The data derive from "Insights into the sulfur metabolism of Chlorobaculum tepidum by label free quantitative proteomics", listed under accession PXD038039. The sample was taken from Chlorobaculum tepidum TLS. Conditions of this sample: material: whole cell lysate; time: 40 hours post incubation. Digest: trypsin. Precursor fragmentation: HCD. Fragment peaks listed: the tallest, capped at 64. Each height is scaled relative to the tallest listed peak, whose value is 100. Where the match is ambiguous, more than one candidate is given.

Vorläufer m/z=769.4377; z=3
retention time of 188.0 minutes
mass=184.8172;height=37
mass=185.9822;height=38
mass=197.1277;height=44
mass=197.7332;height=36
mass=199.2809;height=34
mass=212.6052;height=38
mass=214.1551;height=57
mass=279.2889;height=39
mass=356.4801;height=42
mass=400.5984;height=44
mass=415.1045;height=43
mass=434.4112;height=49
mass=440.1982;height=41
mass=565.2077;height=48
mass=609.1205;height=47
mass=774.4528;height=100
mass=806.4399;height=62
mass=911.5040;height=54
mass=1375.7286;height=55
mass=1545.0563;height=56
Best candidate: QLLNLIVHSLYTHPEIFLR
Posterior probability: 60%
Alternatives: anything else (prob. 40%)
Observed mass: 2305.291 Da
Fragment assignments:
a2	214.1551
y6	774.4528
y13^2	806.4399
y7	911.5040
y11	1375.7286